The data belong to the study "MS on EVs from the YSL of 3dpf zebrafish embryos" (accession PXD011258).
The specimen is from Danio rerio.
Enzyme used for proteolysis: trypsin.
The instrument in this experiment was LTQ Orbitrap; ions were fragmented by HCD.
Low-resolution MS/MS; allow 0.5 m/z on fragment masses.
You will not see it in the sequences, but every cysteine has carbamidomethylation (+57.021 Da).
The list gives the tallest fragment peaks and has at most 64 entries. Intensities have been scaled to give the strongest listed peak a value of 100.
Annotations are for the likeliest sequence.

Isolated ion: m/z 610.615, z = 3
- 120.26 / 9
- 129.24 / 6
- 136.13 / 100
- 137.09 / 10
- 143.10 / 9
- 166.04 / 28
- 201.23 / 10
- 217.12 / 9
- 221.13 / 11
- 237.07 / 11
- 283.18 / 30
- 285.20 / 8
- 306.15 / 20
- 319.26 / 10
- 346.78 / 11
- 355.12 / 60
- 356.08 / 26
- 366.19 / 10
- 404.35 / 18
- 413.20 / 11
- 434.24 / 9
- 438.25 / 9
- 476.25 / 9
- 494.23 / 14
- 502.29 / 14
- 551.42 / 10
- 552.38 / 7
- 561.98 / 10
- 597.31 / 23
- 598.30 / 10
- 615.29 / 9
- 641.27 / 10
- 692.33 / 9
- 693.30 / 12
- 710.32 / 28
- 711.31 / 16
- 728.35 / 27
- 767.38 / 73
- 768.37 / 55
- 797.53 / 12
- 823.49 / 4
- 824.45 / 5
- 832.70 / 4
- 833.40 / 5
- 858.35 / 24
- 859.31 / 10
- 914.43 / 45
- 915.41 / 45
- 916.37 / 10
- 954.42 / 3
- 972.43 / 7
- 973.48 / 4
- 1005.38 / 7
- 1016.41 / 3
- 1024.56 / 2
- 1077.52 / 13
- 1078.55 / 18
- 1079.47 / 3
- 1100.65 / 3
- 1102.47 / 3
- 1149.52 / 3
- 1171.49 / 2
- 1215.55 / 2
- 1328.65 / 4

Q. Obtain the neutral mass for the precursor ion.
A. The value is 1828.823 Da, the product of (m/z − 1.00728) and 3.

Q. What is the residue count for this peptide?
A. Number of residues: 16.

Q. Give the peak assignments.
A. 166.04 -> y1, 237.07 -> y2, 502.29 -> y5, 615.29 -> y6, 858.35 -> y8, 1005.38 -> y9, 1102.47 -> y10, 366.19 -> b3, 494.23 -> b4, 641.27 -> b5, 728.35 -> b6, 413.20 -> b7²⁺, 972.43 -> b8, 1215.55 -> b10, 1328.65 -> b11, 797.53 -> b14²⁺, 597.31 -> y6-H2O, 1171.49 -> y11-H2O, 476.25 -> b4-H2O, 710.32 -> b6-H2O, 954.42 -> b8-H2O, 598.30 -> y6-H2O 13C, 859.31 -> y8 13C, 973.48 -> b8 13C

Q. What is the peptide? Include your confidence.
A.
1. EVHQFSPFNEIHGAAM(+15.99), 99%